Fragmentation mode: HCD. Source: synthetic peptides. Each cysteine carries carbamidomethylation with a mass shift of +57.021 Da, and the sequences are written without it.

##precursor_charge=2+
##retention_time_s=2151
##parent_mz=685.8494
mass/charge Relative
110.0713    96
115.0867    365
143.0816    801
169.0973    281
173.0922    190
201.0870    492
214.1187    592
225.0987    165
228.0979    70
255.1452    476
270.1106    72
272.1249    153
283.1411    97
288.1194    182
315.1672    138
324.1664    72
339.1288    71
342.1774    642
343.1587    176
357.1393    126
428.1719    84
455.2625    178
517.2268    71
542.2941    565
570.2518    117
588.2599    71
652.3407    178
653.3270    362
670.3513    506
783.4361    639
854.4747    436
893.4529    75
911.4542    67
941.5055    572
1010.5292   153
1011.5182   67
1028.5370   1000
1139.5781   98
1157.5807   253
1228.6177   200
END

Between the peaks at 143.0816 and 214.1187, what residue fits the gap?
A difference of 71.0371 is observed; it matches alanine (A), residue mass 71.0371.

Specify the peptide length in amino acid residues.
Length: 14 residues.

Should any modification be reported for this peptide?
No modification to report.

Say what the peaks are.
y2 +HV 255.15
y3 +S 342.18
y4 +I 455.26
y5 +S 542.29
y6 +Q 670.35
y7 +I 783.44
y8 +A 854.47
y9 +S 941.51
y10 +S 1028.54
y11 +E 1157.58
y12 +A 1228.62
b2 +AA 143.08
b3 +A 214.12
b4 +E 343.16
b6 +SS 517.23
b7 +A 588.26
y3-H2O 324.17
y6-H2O 652.34
y6-NH3 653.33
y10-H2O 1010.53
y11-H2O 1139.58
b7-H2O 570.25
b11-H2O 1011.52
a2 115.09
a4 315.17
internal AE-CO 173.09
internal AE 201.09
internal SH 225.10
internal AES-H2O 270.11
internal AAE 272.12
internal AES 288.12
immonium H 110.07

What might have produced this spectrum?
AAAESSAIQSISHV (prob. 99%)

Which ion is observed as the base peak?
The peak at m/z 1028.5370 is y10: the last 10 residues (SSAIQSISHV), charge 1+.